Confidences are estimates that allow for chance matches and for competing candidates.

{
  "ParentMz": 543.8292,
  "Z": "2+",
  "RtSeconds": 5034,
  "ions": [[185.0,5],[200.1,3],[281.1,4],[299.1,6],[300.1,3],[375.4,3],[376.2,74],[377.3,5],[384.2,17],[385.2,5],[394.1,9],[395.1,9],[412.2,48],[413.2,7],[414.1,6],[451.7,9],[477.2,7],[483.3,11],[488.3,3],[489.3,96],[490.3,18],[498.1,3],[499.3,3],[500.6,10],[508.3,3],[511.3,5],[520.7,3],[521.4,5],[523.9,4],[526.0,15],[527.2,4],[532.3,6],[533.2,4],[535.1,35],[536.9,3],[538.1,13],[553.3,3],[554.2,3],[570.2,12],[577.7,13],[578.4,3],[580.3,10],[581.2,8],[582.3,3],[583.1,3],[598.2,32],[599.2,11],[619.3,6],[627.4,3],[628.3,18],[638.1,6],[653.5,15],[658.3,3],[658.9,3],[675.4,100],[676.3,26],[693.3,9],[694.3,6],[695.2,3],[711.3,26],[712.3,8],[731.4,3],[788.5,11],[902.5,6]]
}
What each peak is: b2 (185.0); b3-H2O (281.1); b3 (299.1); y1 (376.2); y1 iso1 (377.3); a4 (384.2); b4-H2O (394.1); b4-NH3 (395.1); b4 (412.2); b4 iso1 (413.2); y5^2+ (451.7); y2 (489.3); y2 iso1 (490.3); y6^2+ (500.6); prec-H2O^2+ (535.1); a5 (570.2); b5-H2O (580.3); b5 (598.2); b5 iso1 (599.2); y3-NH3 (658.3); y3 (675.4); y3 iso1 (676.3); b6-H2O (693.3); b6 (711.3); b6 iso1 (712.3); y4 (788.5); y5 (902.5)
Putative peptide: SPNLWLK[TMT6plex], high
Modifications: a TMT 6/10/11-plex tag on K7
Elemental formula: C49[13C]4H84N11[15N]O12
Calculated monoisotopic mass: 1085.6436 Da
Error: +0.2 ppm
Intensity explained: 74%
Cleavages seen: 6 of 6
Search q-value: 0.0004
Residues whose order the peaks leave open: none

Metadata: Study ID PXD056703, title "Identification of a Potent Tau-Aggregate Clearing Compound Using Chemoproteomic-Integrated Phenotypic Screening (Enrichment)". Material from Homo sapiens was analysed. Live SH-SY5Y cells treated with probe (5 µM) ± competitor (25 µM) 30 min; lysis, CuAAC click to biotin-azide, MeOH/CHCl3 precipitation, reduction/alkylation, streptavidin enrichment, on-bead trypsin digestion, TMT labelling, fractionation; Orbitrap Fusion Lumos. Sample conditions: strain: SH-SY5Y; material: cell lysate; extract: streptavidin enrichment of probe-labelled proteins. Protein cleavage by trypsin. MS instrument: Orbitrap Fusion Lumos | fragmentation: CID. Fragment tolerance: 0.5 m/z.